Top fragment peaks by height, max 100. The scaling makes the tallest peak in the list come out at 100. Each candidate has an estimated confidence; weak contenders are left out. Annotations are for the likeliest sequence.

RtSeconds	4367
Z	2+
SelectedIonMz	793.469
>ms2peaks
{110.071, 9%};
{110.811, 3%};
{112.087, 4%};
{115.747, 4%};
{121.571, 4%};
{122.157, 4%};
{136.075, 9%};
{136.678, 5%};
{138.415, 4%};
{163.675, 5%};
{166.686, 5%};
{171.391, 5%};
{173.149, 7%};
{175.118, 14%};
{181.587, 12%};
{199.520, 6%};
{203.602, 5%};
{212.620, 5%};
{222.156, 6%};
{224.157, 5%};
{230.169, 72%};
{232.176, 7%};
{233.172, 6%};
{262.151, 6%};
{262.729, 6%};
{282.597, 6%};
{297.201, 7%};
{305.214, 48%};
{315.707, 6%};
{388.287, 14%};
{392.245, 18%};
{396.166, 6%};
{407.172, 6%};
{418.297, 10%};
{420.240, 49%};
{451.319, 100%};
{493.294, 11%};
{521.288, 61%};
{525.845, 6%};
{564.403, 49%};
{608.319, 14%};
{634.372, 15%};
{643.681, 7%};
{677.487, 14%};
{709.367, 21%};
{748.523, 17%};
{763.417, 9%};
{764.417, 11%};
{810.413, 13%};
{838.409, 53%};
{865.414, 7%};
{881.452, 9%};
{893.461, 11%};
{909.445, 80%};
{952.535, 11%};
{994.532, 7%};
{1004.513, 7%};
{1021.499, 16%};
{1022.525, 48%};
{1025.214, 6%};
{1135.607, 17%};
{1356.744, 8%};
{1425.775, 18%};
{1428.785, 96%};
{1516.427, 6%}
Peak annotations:
tag ion: 305.21
a1: 392.25
b1: 420.24
y1: 451.32
a2: 493.29
b2: 521.29
y2: 564.40
b3: 608.32
y3: 677.49
b4: 709.37
y4: 748.52
a5: 810.41
b5: 838.41
a6: 881.45
b6: 909.45
a7: 994.53
b7-H2O: 1004.51
b7: 1022.53
b8: 1135.61
Assignment: (tmtpro)-DTSTEALLK(tmtpro)
Estimated confidence: 99%
Modifications: a TMTpro tag on the N-terminus and a TMTpro tag on K9 | Share of listed intensity explained: 56% | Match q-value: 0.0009 | Source protein: Transcriptional repressor p66 alpha (Gatad2a, Q8CHY6) | Organism: Mus musculus | Measured neutral mass: 1584.923 Da

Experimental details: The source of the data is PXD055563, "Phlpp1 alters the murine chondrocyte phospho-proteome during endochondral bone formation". Sample source (organism): Mus musculus. Recorded for this sample: material: chondrocytes; extract: total protein (unenriched); fraction: 12. Digested with trypsin. The instrument was Orbitrap Fusion Lumos.